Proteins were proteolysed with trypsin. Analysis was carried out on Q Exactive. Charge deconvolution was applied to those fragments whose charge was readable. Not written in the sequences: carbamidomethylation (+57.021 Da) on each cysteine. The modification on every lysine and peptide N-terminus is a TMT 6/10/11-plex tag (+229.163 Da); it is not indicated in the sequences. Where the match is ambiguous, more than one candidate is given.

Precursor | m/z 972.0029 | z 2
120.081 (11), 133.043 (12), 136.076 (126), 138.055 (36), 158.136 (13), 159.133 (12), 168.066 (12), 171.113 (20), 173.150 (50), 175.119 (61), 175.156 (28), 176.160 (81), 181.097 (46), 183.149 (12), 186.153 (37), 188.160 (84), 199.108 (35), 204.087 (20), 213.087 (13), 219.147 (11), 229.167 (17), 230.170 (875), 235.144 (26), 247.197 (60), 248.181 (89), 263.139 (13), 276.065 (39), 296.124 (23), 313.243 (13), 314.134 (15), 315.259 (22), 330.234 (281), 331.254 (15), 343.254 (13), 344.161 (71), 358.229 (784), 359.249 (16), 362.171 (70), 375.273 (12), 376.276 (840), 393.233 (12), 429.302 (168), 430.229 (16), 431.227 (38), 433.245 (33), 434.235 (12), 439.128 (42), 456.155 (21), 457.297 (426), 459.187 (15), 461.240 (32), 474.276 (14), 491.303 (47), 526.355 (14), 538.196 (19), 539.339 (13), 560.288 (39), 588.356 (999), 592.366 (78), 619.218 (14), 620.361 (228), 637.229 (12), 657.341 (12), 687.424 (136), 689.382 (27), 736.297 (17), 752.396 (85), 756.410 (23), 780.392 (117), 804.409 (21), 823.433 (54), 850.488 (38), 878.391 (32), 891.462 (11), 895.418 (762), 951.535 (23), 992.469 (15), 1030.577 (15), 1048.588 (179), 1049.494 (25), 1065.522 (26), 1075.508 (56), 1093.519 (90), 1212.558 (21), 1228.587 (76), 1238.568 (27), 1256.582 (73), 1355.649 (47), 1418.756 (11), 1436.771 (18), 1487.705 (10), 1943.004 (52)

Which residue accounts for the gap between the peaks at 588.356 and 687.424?
Taking the difference yields 99.068, in agreement with valine (V), residue mass 99.068.

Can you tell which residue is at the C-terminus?
Lysine (K).

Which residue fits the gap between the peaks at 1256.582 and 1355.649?
A difference of 99.067 is observed; it matches valine (V), residue mass 99.068.

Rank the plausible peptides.
QVYCDPTYVPDK
Certainty: 0.99
Runners-up: none in contention

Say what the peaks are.
376.276: y1, 491.303: y2, 588.356: y3, 687.424: y4, 850.488: y5, 951.535: y6, 1048.588: y7, 358.229: b1, 457.297: b2, 620.361: b3, 780.392: b4, 895.418: b5, 992.469: b6, 1093.519: b7, 1256.582: b8, 1355.649: b9, 359.249: y1-NH3, 474.276: y2-NH3, 1030.577: y7-H2O, 878.391: b5-NH3, 1075.508: b7-H2O, 1238.568: b8-H2O, 330.234: a1, 429.302: a2, 592.366: a3, 752.396: a4, 1065.522: a7, 1228.587: a8, 1943.004: precursor, 171.113: int(PT-CO), 181.097: int(PT-H2O), 199.108: int(PT), 213.087: int(DP), 235.144: int(VY-CO), 263.139: int(VY), 276.065: int(CD), 296.124: int(DPT-H2O), 314.134: int(DPT), 344.161: int(PTY-H2O), 362.171: int(PTY), 439.128: int(YCD), 461.240: int(PTYV), 538.196: int(VYCD), 133.043: immonium C(cam), 136.076: immonium Y, 230.170: cleaved tag

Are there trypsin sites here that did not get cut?
No missed sites.

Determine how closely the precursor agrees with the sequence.
The calculated m/z equals 972.0029; accordingly, the error equals 0.0 ppm.

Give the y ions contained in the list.
y1, y2, y3, y4, y5, y6 and y7.

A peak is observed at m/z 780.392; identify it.
m/z 780.392 = b4; the first 4 residues (QVYC), charge 1+.